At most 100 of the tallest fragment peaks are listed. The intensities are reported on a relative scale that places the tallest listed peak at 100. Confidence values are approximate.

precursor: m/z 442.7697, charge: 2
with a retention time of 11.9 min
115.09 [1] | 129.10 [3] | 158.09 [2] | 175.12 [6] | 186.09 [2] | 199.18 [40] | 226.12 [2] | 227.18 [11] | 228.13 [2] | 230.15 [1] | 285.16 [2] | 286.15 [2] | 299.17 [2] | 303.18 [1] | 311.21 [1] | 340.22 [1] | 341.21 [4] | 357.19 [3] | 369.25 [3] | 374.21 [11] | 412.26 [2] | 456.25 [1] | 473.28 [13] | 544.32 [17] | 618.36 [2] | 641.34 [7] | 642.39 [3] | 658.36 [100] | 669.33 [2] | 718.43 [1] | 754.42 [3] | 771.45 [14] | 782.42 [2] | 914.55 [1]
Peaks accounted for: 158.09 [y1-NH3]; 175.12 [y1]; 186.09 [int NA]; 199.18 [a2]; 227.18 [b2]; 228.13 [int IN]; 285.16 [int NAV]; 286.15 [y2-NH3]; 299.17 [int INA]; 303.18 [y2]; 341.21 [b3]; 357.19 [y3-NH3]; 374.21 [y3]; 412.26 [b4]; 456.25 [y4-NH3]; 473.28 [y4]; 544.32 [y5]; 641.34 [y6-NH3]; 658.36 [y6]; 754.42 [y7-NH3]; 771.45 [y7]
Assignment: IINAVAQR
Probability: 99%
Also possible: n/a
Monoisotopic mass: 883.5240 Da; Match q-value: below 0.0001; From protein: Beta-ketoacyl-[acyl-carrier-protein] synthase III (fabH, B2UPJ0); Species: Akkermansia muciniphila; Observed mass: 883.525 Da; Residues the ladder does not order: none

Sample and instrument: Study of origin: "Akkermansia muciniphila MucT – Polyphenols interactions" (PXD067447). Species of origin: Akkermansia muciniphila ATCC BAA-835. The peptides come from proteins digested with trypsin. These are HCD spectra acquired on Orbitrap Exploris 480.